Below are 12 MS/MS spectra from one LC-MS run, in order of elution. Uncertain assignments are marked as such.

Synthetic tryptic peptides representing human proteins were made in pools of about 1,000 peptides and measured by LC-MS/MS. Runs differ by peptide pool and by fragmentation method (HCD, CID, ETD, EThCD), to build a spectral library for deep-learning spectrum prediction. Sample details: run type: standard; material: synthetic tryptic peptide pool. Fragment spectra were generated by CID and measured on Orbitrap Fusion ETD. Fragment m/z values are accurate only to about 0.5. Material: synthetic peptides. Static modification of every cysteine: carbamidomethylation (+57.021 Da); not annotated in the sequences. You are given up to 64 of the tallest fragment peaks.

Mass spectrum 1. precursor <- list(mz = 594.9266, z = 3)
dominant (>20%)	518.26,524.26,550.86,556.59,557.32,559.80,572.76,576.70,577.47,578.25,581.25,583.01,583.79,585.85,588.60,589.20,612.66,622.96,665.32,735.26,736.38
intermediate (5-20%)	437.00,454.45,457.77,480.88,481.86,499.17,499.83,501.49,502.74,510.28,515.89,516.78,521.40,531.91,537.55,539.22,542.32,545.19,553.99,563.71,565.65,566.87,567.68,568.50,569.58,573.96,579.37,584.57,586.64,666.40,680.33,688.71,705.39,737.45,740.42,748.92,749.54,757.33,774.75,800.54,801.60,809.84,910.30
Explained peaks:
- 521.40: y5
- 665.32: y7 +SG
- 736.38: y8 +A
- 622.96: y12++
- 680.33: y13++ +D
- 748.92: y14++ +H
- 539.22: b5
- 910.30: b8 +NQE
- 524.26: b9++ +H
- 559.80: b10++ +A
- 589.20: p-H2O+++
- 666.40: y7 13C
- 737.45: y8 13C
Peptide: DGNHDNQEHASGISSSK
Probability: 0.99
Other candidates: none close
Modifications: none; Molecular formula: C69H107N25O31; Precursor mass error: +0.8 ppm; Explained intensity: 23%; Measured neutral mass: 1781.758 Da; Order not fixed by the main ion series: D1-N3, N6-E8, S11-G12, I13-K17

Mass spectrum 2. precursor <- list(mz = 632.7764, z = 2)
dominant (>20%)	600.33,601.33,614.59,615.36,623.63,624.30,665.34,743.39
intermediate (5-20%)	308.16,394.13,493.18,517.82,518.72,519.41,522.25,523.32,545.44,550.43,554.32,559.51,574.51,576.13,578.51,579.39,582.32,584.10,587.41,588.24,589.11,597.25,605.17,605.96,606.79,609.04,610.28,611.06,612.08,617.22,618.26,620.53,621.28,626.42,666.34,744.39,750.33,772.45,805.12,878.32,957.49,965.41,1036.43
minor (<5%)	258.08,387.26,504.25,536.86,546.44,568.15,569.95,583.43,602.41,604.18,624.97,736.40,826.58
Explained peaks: none
Peptide: no reliable match
Measured neutral mass: 1263.538 Da

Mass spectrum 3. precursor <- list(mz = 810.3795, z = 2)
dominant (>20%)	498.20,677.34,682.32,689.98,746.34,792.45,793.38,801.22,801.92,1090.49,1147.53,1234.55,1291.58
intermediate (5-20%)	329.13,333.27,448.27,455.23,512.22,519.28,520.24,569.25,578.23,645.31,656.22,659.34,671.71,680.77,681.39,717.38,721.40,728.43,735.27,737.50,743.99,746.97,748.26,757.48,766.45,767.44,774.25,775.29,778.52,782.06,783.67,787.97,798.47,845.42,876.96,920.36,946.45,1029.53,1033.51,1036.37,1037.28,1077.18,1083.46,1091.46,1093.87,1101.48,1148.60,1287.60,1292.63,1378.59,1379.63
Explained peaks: none
Peptide: unassigned
Measured neutral mass: 1618.744 Da

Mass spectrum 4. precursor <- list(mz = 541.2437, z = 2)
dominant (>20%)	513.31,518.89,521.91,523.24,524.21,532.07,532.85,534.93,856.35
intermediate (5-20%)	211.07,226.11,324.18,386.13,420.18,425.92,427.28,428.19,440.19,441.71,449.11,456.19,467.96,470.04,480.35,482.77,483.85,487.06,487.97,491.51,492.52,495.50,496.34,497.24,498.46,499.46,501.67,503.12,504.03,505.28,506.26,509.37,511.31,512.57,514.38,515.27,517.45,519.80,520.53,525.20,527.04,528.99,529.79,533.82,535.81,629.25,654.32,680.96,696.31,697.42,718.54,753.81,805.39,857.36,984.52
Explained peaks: none
Peptide: unknown
Measured neutral mass: 1080.473 Da

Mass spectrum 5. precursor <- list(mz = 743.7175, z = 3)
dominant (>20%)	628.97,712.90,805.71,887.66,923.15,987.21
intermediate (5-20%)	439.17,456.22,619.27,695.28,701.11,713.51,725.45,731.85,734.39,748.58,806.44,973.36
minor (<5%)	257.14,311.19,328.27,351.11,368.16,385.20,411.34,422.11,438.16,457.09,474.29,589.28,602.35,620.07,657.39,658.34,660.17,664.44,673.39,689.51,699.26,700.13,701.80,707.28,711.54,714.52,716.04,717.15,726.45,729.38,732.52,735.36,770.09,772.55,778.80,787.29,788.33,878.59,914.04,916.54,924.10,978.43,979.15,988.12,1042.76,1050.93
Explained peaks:
- 673.39: y6
- 916.54: y9 +GSV
- 628.97: y12++ +PSR
- 664.44: y13++ +A
- 712.90: y14++ +P
- 748.58: y15++ +A
- 805.71: y16++ +D
- 887.66: y17++ +Y
- 923.15: y18++ +A
- 987.21: y19++ +Q
- 701.11: y20+++ +Q
- 257.14: b3 +GAQ
- 385.20: b4 +Q
- 456.22: b5 +A
- 619.27: b6 +Y
- 734.39: b7 +D
- 973.36: b10 +APA
- 657.39: b13++ +PSR
- 439.17: b5-NH3
- 602.35: b6-NH3
- 787.29: b8-H2O
- 457.09: b5 13C
- 620.07: b6 13C
- 735.36: b7 13C
Peptide: GAQQAYDAPAPSRGSVQVALSR
Probability: 0.99
Other candidates: none close
Modifications: none; Molecular formula: C94H153N31O32; Precursor mass error: +0.4 ppm; Explained intensity: 74%; Measured neutral mass: 2228.131 Da; Order not fixed by the main ion series: G1-A2, P11-R13, G14-V16, Q17-R22

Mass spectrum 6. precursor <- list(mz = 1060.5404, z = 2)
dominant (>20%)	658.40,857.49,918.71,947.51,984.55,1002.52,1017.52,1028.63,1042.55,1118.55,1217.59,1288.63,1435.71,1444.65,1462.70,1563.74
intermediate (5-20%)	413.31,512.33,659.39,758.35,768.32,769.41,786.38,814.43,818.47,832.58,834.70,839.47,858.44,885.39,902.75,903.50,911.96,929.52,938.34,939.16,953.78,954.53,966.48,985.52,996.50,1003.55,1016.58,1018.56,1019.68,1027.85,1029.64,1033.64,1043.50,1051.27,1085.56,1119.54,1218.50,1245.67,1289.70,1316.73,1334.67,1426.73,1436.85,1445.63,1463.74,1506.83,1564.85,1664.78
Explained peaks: none
Peptide: none found
Measured neutral mass: 2119.066 Da

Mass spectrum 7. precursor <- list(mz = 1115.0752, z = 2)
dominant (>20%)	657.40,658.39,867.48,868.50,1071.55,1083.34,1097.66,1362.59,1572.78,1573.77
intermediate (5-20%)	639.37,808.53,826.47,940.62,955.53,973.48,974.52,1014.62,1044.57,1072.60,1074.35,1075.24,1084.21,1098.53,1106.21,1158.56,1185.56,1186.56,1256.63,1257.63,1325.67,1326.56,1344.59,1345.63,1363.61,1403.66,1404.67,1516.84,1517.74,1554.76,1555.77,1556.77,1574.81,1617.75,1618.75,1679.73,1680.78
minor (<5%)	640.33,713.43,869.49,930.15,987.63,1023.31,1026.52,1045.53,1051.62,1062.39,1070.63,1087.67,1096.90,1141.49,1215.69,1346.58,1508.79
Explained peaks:
- 657.40: y7
- 867.48: y9 +PL
- 1014.62: y10 +M(ox)
- 1071.55: y11 +G
- 1185.56: y12 +N
- 1256.63: y13 +A
- 1403.66: y14 +M(ox)
- 1516.84: y15 +L
- 1617.75: y16 +T
- 930.15: y18++ +QL
- 987.63: y19++ +D
- 713.43: b7
- 826.47: b8 +L
- 973.48: b9 +M(ox)
- 1044.57: b10 +A
- 1158.56: b11 +N
- 1215.69: b12 +G
- 1362.59: b13 +M(ox)
- 1572.78: b15 +PL
- 639.37: y7-H2O
- 1070.63: y21-H2O++
- 808.53: b8-H2O
- 955.53: b9-H2O
- 1026.52: b10-H2O
- 1141.49: b11-NH3
- 1344.59: b13-H2O
- 1345.63: b13-NH3
- 1554.76: b15-H2O
- 1555.77: b15-NH3
- 1106.21: p-H2O++
- 658.39: y7 13C
- 868.50: y9 13C
- 974.52: b9 13C
- 1045.53: b10 13C
- 1072.60: y11 13C
- 1186.56: y12 13C
- 1257.63: y13 13C
- 1346.58: b13-NH3 13C
- 1363.61: b13 13C
- 1404.67: y14 13C
- 1517.74: y15 13C
- 1556.77: b15-NH3 13C
- 1573.77: b15 13C
- 1618.75: y16 13C
Peptide: AIADQLTLM(ox)ANGM(ox)PLPGGGTLR
Probability: 0.99
Other candidates: none close
Modifications: oxidation on M9 and oxidation on M13; Molecular formula: C94H161N27O31S2; Precursor mass error: +2.9 ppm; Explained intensity: 79%; Measured neutral mass: 2228.136 Da; Order not fixed by the main ion series: A1-A3, Q5-L6, P14-L15, P16-R22

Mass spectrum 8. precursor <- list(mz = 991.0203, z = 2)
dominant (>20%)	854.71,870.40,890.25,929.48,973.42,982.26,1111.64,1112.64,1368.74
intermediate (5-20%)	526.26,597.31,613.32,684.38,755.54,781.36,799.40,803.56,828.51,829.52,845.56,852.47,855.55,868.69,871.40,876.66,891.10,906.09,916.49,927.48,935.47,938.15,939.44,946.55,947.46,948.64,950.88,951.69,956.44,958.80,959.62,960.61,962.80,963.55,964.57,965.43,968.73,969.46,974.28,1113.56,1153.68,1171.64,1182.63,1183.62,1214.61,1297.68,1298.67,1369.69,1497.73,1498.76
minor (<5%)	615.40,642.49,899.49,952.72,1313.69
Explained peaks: none
Peptide: unidentified
Measured neutral mass: 1980.026 Da

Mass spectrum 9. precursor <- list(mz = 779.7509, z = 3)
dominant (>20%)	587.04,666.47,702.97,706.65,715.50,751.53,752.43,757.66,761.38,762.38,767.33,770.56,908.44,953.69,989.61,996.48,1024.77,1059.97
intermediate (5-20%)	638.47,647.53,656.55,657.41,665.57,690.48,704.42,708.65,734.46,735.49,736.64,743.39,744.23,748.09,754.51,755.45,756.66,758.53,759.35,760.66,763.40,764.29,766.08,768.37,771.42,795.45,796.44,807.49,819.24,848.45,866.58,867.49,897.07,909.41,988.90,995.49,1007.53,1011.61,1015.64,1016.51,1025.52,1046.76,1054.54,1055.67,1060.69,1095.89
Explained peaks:
- 807.49: y7
- 908.44: y8 +T
- 1007.53: y9 +V
- 647.53: y12++ +QGT
- 897.07: y16++
- 953.69: y17++ +L
- 1024.77: y19++ +AA
- 848.45: b8
- 587.04: b11++ +PVQ
- 715.50: b14++ +GTV
- 766.08: b15++ +T
- 1046.76: b20++
- 1095.89: y21++ or b21++
- 909.41: y8 13C
Peptide: M(ox)AAAALRFPVQGTVTFEDVAVK
Probability: 0.99
Other candidates: none close
Modifications: oxidation on M1; Molecular formula: C105H169N27O31S; Precursor mass error: +4.7 ppm; Explained intensity: 21%; Measured neutral mass: 2336.231 Da; Order not fixed by the main ion series: M1-A3, R7-F8, P9-V10, G12-T13, F16-A20, V21-K22

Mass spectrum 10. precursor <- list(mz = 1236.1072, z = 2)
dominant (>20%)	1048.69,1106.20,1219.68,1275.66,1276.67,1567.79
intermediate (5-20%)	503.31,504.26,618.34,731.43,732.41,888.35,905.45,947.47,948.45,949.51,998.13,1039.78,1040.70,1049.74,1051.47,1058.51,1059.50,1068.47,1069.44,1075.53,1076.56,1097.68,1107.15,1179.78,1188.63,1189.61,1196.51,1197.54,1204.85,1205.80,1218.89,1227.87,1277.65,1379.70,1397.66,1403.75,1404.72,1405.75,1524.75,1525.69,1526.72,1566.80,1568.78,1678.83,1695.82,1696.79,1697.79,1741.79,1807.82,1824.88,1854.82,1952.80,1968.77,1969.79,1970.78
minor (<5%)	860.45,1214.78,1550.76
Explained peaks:
- 503.31: y4
- 618.34: y5 +D
- 731.43: y6 +L
- 860.45: y7 +E
- 947.47: y8 +S
- 1075.53: y9 +Q
- 1188.63: y10 +L
- 1275.66: y11 +S
- 1403.75: y12 +K
- 1566.80: y13 +Y
- 1695.82: y14 +E
- 905.45: b8
- 1068.47: b9 +Y
- 1196.51: b10 +K
- 1524.75: b13 +SLQ
- 1058.51: y9-NH3
- 1678.83: y14-NH3
- 888.35: b8-NH3
- 1051.47: b9-NH3
- 1379.70: b12-NH3
- 504.26: y4 13C
- 1059.50: y9-NH3 13C
- 1197.54: b10 13C
Peptide: NFDTGLQEYKSLQSELDEINK
Probability: 0.99
Other candidates: none close
Modifications: none; Molecular formula: C107H167N27O40; Precursor mass error: +5.5 ppm; Explained intensity: 28%; Measured neutral mass: 2470.200 Da; Order not fixed by the main ion series: N1-Q7, E18-K21

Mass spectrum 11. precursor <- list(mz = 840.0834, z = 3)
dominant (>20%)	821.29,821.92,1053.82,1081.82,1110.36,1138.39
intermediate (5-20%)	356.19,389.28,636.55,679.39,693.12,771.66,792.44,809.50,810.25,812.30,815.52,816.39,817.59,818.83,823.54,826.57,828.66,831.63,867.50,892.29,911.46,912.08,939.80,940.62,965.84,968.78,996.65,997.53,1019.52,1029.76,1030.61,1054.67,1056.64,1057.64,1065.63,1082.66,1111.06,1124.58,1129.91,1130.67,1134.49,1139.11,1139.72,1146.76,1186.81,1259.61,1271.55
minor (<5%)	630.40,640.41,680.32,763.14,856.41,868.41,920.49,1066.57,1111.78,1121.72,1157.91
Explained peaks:
- 389.28: y3 +ELK
- 867.50: y7
- 996.65: y8 +E
- 1124.58: y9 +Q
- 1271.55: y10 +M(ox)
- 636.55: y10++
- 693.12: y11++ +I
- 1146.76: y19++
- 356.19: b3 +ILE
- 856.41: b8
- 1019.52: b9 +Y
- 1134.49: b10 +D
- 826.57: b14++
- 1065.63: b18++
- 1129.91: b19++ +E
- 1186.81: b20++ +L
- 868.41: y7 13C
- 997.53: y8 13C
Peptide: ILEEKTAAYDIM(ox)QEFM(ox)ALELK
Probability: 0.90
Other candidates: none close
Modifications: oxidation on M12 and oxidation on M16; Molecular formula: C112H180N24O37S2; Precursor mass error: -3.9 ppm; Explained intensity: 20%; Measured neutral mass: 2517.228 Da; Order not fixed by the main ion series: E4-A8, F15-L18

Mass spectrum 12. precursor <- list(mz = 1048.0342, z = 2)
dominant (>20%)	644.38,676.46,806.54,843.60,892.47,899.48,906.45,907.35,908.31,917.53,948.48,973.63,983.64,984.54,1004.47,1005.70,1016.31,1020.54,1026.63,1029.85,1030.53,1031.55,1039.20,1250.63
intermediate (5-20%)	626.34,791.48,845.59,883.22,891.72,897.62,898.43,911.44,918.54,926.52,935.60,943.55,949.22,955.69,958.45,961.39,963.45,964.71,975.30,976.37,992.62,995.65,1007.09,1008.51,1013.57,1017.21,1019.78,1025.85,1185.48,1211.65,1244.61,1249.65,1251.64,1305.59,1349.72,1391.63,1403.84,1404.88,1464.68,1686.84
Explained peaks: none
Peptide: none found
Measured neutral mass: 2094.054 Da